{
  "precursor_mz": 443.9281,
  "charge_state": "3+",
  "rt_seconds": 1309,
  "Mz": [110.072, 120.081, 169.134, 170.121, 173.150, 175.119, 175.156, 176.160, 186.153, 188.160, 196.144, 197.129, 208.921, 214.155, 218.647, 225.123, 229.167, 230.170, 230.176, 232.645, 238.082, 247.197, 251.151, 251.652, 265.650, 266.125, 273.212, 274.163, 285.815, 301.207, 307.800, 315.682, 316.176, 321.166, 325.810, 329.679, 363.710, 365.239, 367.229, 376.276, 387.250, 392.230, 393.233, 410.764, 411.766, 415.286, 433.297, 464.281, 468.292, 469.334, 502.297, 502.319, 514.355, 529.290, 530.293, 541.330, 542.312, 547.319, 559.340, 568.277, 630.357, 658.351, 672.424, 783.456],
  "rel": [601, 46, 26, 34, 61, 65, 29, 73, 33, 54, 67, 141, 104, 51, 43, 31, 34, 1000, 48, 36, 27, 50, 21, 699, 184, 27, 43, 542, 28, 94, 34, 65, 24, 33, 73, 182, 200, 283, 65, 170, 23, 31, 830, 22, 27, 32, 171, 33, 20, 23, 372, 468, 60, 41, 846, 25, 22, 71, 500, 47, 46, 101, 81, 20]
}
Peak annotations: y_1 = 376.276, y_2 = 433.297, y_3 = 502.319, y_4 = 559.340, y_5 = 672.424, b_1 = 393.233, b_2 = 530.293, b_2²⁺ = 265.650, b_3 = 658.351, b_3²⁺ = 329.679, y_2-H2O = 415.286, y_4-H2O = 541.330, y_4-NH3 = 542.312, y_6-NH3 = 783.456, y_6-NH3²⁺ = 392.230, b_3-NH3²⁺ = 321.166, a_1 = 365.239, a_2 = 502.297, a_3 = 630.357, int HQ = 266.125, imm H = 110.072, cleaved tag = 230.170
Proposed peptide: [TMT6plex]-YHQIGS[Dehydrated]GK[TMT6plex], probability 0.90
Modified residues: a TMT 6/10/11-plex tag on the N-terminus, dehydration on S6 and a TMT 6/10/11-plex tag on K8
Formula: C55[13C]8H98N14[15N]2O15
Theoretical neutral mass: 1328.7607 Da
Error: +1.4 ppm
Bonds covered: 7 of 7
Source protein: Heterogeneous nuclear ribonucleoprotein D-like (HNRNPDL, O14979)
Location: 295-302
Protein's organism: Homo sapiens

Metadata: Sample source (organism): Homo sapiens. Sample conditions: run type: fraction series; material: cells; fraction: 7. Peptides were generated by digestion with trypsin. Spectra were recorded on Q Exactive HF using HCD fragmentation.